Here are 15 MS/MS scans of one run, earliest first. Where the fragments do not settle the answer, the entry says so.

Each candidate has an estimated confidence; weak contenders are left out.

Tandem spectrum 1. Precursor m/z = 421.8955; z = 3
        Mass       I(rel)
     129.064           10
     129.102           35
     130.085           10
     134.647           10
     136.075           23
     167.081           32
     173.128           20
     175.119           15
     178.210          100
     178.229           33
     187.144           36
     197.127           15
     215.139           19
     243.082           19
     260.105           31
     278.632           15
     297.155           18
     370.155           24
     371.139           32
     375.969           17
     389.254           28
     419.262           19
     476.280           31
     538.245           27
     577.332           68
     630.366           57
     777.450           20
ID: QMQVSLTSK(+114.04)K [almost certain, 98%]
Molecular formula: C52H94N16O18S
Peak identities: 389.254 is y2, 476.280 is y3, 577.332 is y4, 777.450 is y6, 260.105 is b2, 129.102 is y1-H2O, 130.085 is y1-NH3, 243.082 is b2-NH3, 370.155 is b3-H2O, 371.139 is b3-NH3

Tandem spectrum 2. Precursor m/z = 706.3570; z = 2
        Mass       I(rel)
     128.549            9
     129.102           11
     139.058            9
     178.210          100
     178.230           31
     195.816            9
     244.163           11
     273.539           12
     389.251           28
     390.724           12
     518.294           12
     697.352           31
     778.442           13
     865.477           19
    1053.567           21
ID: QTESTSFLEK(+114.04)K [highly likely, 95%]; else QTESTSFLEKK(+114.04) [less likely, 5%]
Molecular formula: C60H98N16O23
Peak identities (best match): 389.251 is y2, 518.294 is y3, 778.442 is y5, 865.477 is y6, 1053.567 is y8, 129.102 is y1-H2O, 697.352 is prec-H2O++

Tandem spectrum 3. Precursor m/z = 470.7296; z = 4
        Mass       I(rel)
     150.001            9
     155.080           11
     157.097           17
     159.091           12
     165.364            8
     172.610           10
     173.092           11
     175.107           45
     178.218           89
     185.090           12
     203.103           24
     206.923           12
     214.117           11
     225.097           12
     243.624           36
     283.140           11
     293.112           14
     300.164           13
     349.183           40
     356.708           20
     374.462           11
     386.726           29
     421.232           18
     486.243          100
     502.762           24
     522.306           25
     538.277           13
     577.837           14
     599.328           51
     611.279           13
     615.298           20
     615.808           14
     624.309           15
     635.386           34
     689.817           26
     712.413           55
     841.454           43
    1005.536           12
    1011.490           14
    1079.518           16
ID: TTGK(+114.04)MENYELIHSSR [almost certain, 99%]
Molecular formula: C78H126N24O28S
Peak identities: 349.183 is y3, 486.243 is y4, 243.624 is y4++, 599.328 is y5, 300.164 is y5++, 712.413 is y6, 356.708 is y6++, 841.454 is y7, 421.232 is y7++, 502.762 is y8++, 624.309 is y10++, 689.817 is y11++, 203.103 is b2, 185.090 is b2-H2O, 615.298 is b5-H2O, 175.107 is a2, 225.097 is internal-HS, 293.112 is internal-YE

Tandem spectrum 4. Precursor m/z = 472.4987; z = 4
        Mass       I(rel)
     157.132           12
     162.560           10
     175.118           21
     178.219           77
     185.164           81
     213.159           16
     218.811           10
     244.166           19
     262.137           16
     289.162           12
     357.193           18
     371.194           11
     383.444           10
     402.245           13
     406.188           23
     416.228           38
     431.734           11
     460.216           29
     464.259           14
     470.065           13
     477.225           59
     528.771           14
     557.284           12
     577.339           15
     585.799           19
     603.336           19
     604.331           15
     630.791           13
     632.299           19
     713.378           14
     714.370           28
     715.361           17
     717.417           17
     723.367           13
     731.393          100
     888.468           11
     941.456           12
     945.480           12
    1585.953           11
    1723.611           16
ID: QEALFKPQAK(+114.04)DDINR [more likely than not, 70%]; else QEALFK(+114.04)PQAKDDINR [less likely, 25%]
Peak identities (best match): 175.118 is y1, 289.162 is y2, 402.245 is y3, 632.299 is y5, 945.480 is y7, 585.799 is y9++, 723.367 is y11++, 714.370 is y11-H2O++

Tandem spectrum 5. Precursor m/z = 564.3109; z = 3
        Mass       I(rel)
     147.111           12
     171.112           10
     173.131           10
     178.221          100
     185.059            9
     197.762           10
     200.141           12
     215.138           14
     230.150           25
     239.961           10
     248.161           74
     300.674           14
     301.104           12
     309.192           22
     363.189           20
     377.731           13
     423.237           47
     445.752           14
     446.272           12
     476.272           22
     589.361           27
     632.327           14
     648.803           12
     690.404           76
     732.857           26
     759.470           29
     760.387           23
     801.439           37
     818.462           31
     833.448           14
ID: KTQK(+114.04)C(+57.02)LQTLLDTK [about even, 60%]; else K(+114.04)TQKC(+57.02)LQTLLDTK [about even, 40%]
Peak identities (best match): 147.111 is y1, 248.161 is y2, 363.189 is y3, 476.272 is y4, 589.361 is y5, 690.404 is y6, 818.462 is y7, 230.150 is b2, 300.674 is b4++, 760.387 is b5, 801.439 is y7-NH3, 215.138 is internal-TL

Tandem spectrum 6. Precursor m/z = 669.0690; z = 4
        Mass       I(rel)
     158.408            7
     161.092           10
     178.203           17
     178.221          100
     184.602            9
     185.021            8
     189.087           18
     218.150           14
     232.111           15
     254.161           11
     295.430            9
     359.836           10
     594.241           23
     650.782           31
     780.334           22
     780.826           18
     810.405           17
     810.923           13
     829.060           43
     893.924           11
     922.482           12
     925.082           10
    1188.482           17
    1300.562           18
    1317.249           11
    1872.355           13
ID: STPRPK(+114.04)FSVC(+57.02)VLGDQQHC(+57.02)DEAK [about even, 60%]; else none of these [about even, 40%]
Peak identities: 218.150 is y2, 594.241 is y10++, 1300.562 is y11, 650.782 is y11++, 780.334 is y13++, 829.060 is y20+++, 189.087 is b2, 161.092 is a2

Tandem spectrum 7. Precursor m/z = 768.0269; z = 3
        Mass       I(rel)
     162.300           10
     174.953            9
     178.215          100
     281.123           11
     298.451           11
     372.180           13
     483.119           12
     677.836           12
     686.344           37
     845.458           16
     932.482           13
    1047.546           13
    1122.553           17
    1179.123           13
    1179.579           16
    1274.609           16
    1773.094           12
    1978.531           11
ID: ENMAK(+114.04)ENPPMNSPC(+57.02)QITVK [about even, 60%]; else none of these [about even, 40%]
Peak identities: 845.458 is y7, 932.482 is y8, 1274.609 is y11, 686.344 is y12++, 677.836 is y12-NH3++

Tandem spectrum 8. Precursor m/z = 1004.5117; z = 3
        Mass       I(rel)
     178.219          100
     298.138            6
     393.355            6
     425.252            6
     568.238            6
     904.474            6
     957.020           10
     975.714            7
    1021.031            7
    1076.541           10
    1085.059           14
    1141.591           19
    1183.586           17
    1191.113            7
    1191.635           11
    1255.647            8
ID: VSEWEVIQESGTK(+114.04)LKPMYGPGYTGLK [less likely, 30%]; else VSEWEVIQESGTKLK(+114.04)PMYGPGYTGLK [less likely, 25%]; else none of these [about even, 45%]
Peak identities (best match): 1183.586 is y11, 1021.031 is y18++, 1085.059 is y19++, 1141.591 is y20++, 1191.113 is y21++, 1255.647 is y22++, 904.474 is y16-NH3++, 1076.541 is y19-NH3++, 298.138 is b3-H2O

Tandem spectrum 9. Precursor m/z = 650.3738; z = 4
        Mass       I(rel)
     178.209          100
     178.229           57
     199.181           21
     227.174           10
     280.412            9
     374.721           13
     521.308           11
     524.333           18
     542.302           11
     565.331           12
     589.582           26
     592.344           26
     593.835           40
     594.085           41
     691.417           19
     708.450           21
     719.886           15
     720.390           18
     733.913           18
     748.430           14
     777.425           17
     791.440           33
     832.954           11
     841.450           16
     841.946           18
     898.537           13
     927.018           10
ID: LLPPGAVVAVGASGGK(+114.04)DSTVLAHVLR [highly likely, 90%]
Molecular formula: C115H196N34O34
Peak identities: 524.333 is y4, 708.450 is y6, 733.913 is y13++, 777.425 is y14++, 542.302 is y15+++, 841.450 is y16++, 791.440 is y24+++, 593.835 is y24++++, 227.174 is b2, 691.417 is y6-NH3, 832.954 is y16-NH3++, 199.181 is a2, 521.308 is internal-PPGAVV, 594.085 is y24++++ iso1, 841.946 is y16++ iso1

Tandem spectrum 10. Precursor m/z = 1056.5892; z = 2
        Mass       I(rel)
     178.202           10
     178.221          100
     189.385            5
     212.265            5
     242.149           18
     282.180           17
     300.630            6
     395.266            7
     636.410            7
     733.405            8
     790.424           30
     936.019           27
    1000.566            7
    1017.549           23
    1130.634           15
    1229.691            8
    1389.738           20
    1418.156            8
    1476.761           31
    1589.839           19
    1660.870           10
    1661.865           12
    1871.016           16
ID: LQPIALSC(+57.02)VLNIGAC(+57.02)K(+114.04)LK [almost certain, 98%]
Molecular formula: C92H162N26O26S2
Peak identities: 733.405 is y5, 790.424 is y6, 1017.549 is y8, 1130.634 is y9, 1229.691 is y10, 1389.738 is y11, 1476.761 is y12, 1589.839 is y13, 1660.870 is y14, 1871.016 is y16, 936.019 is y16++, 242.149 is b2, 636.410 is b6, 282.180 is internal-PIA, 395.266 is internal-PIAL, 1661.865 is y14 iso1

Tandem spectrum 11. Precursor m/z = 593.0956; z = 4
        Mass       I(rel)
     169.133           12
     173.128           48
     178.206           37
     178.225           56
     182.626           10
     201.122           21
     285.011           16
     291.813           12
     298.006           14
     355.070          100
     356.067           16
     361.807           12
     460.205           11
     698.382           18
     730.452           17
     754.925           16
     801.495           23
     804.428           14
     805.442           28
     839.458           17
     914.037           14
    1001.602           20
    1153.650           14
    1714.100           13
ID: TVLMVAEKPSLAQSIAK(+114.04)ILSR [about even, 60%]; else none of these [about even, 40%]
Peak identities: 730.452 is y5, 801.495 is y6, 1001.602 is y8, 201.122 is b2, 173.128 is a2

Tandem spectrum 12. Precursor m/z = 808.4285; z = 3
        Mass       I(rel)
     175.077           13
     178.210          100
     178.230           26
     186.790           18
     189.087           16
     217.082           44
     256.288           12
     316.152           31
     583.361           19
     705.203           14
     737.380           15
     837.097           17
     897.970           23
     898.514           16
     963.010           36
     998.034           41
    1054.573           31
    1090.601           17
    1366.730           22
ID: SEVLAEESIVC(+57.02)LQK(+114.04)ALNHLR [highly likely, 90%]
Molecular formula: C103H175N31O34S
Peak identities: 1366.730 is y10, 897.970 is y14++, 998.034 is y16++, 1054.573 is y17++, 217.082 is b2, 316.152 is b3, 189.087 is a2

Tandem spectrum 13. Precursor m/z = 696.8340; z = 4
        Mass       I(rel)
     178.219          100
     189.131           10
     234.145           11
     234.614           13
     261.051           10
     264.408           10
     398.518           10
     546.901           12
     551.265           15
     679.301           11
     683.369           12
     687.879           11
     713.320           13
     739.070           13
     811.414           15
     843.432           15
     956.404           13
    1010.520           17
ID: VDFHDVQDYADNIK(+114.04)AQLFETSSK [highly likely, 90%]
Molecular formula: C122H182N32O43
Peak identities: 234.145 is y2, 551.265 is y5, 811.414 is y7, 1010.520 is y9, 683.369 is y11++, 713.320 is b6, 956.404 is b8

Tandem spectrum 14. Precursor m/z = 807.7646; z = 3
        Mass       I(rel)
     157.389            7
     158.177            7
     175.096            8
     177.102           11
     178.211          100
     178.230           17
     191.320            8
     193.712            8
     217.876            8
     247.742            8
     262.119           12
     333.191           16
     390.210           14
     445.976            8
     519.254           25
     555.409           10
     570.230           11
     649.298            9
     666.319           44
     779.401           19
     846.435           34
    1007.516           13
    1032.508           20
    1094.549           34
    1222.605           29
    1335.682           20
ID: GFGVQELK(+114.04)ILQSDLLFEQSR [highly likely, 90%]
Molecular formula: C108H173N29O34
Peak identities: 390.210 is y3, 519.254 is y4, 666.319 is y5, 779.401 is y6, 1007.516 is y8, 1094.549 is y9, 1222.605 is y10, 1335.682 is y11, 262.119 is b3, 649.298 is y5-NH3, 177.102 is a2

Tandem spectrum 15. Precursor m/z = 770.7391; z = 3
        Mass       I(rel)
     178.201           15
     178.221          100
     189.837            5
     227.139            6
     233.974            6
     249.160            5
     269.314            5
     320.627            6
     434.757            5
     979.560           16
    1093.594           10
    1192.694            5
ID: (+42.01)-ALYDEDLLK(+114.04)NPFYLALQK [about even, 60%]; else none of these [about even, 40%]
Peak identities: 979.560 is y8, 1093.594 is y9, 227.139 is b2

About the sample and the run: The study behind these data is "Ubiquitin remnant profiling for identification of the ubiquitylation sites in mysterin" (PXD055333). The sample originates from Homo sapiens. The peptides come from proteins digested with trypsin. MS/MS on Orbitrap Fusion Lumos, fragmentation by HCD.